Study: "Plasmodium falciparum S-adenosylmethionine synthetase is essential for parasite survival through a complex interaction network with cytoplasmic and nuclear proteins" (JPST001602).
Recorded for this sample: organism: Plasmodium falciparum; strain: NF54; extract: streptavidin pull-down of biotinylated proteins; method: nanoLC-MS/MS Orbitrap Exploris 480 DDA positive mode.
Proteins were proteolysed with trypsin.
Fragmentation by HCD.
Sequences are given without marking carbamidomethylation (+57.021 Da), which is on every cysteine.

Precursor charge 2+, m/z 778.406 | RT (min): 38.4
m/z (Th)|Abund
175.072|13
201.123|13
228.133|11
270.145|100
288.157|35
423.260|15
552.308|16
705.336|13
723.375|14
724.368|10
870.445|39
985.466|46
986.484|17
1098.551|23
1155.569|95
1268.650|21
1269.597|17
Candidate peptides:
#1 SSLLGIDFGNEYIK	0.99
Cleavage: one end was not made by the enzyme
Fragment ions: 175.07 = b2+, 201.12 = int SL, 270.15 = b3-H2O+, 288.16 = b3+, 423.26 = y3+, 552.31 = y4+, 723.38 = y6+, 870.45 = y7+, 985.47 = y8+, 986.48 = b10-H2O+, 1098.55 = y9+, 1155.57 = y10+, 1268.65 = y11+